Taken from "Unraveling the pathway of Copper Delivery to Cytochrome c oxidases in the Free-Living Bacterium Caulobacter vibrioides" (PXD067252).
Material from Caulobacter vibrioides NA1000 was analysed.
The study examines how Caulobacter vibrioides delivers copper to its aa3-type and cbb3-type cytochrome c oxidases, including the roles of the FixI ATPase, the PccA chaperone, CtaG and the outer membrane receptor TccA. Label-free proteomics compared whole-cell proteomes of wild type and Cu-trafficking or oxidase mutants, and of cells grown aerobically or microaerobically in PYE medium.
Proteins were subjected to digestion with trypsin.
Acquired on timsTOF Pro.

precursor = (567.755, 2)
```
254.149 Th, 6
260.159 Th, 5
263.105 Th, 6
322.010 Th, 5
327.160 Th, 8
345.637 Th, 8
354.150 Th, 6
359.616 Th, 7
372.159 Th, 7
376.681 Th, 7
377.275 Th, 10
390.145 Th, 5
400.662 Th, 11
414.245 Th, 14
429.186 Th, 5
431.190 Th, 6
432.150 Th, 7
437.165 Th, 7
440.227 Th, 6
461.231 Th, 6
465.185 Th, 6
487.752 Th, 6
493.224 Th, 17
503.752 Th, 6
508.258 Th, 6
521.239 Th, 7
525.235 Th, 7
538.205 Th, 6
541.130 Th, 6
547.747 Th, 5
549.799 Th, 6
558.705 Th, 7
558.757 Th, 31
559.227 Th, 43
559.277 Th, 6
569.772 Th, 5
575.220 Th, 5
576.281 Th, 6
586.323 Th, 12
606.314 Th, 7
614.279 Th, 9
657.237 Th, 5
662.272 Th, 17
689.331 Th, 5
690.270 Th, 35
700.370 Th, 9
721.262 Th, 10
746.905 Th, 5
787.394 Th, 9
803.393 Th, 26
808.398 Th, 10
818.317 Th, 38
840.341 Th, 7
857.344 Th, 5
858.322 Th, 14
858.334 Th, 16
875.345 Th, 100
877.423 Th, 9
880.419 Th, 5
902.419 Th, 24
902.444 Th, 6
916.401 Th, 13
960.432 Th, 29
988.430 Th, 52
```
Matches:
  HYSGNMQGLQ, 95%
PTMs: none
Calculated monoisotopic mass: 1133.4924 Da
Backbone bonds with an ion: 5 of 9
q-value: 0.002
Protein match: Thiol-disulfide isomerase and thioredoxin (CCNA_00220, A0A0H3C425)
Protein positions: 65-74
Peptide ends: one end was not made by the enzyme
Order not shown by the fragments: H1-N5
Fragment annotation:
260.16	y2
576.28	y5
559.23	b5
690.27	b6
345.64	b6 2+
818.32	b7
875.35	b8
988.43	b9
400.66	b7-H2O 2+
857.34	b8-H2O
858.32	b8-NH3
662.27	a6
960.43	a9
558.76	precursor-H2O 2+
390.15	int. SGNM